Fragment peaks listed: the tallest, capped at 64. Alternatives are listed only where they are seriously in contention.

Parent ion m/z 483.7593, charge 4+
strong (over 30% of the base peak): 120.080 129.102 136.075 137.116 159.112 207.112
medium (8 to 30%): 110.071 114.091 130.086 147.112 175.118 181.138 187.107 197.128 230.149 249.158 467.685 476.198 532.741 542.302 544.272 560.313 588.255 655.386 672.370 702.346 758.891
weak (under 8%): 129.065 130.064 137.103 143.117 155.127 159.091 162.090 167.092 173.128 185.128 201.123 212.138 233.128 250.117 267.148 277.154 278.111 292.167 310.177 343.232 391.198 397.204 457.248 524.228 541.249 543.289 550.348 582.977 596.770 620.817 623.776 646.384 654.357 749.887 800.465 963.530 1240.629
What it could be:
1) SVTKIYNYYKKFSYK (very likely, 90%)
PTMs: none | Elemental formula: C94H138N20O24 | Calculated monoisotopic mass: 1931.0193 Da | Error: -5.8 ppm | Bond coverage: 11 of 14 | Source protein: Transaldolase (TALDO1, P37837) | Location: 216-230 | Protein's organism: Homo sapiens | Residues the ladder does not order: S1-V2, T3-K4, N7-Y8
Identified fragments: 120.080 [imm. F] | 129.102 [y1-H2O] | 130.086 [y1-NH3] | 136.075 [imm. Y] | 147.112 [y1] | 159.112 [a2] | 187.107 [b2] | 292.167 [y2-H2O] | 310.177 [y2] | 343.232 [internal-TKI] | 391.198 [internal-IYN] | 397.204 [y3] | 544.272 [y4] | 620.817 [y9 2+] | 654.357 [y5-H2O] | 672.370 [y5] | 702.346 [y10 2+] | 749.887 [y11-H2O 2+] | 758.891 [y11 2+] | 800.465 [y6] | 963.530 [y7] | 1240.629 [y9]

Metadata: Sampled organism(s): Homo sapiens. Sample conditions: material: primary proximal tubular epithelial cells; method: SILAC spike-in (heavy reference), Q Exactive. Tandem mass spectra were obtained by HCD.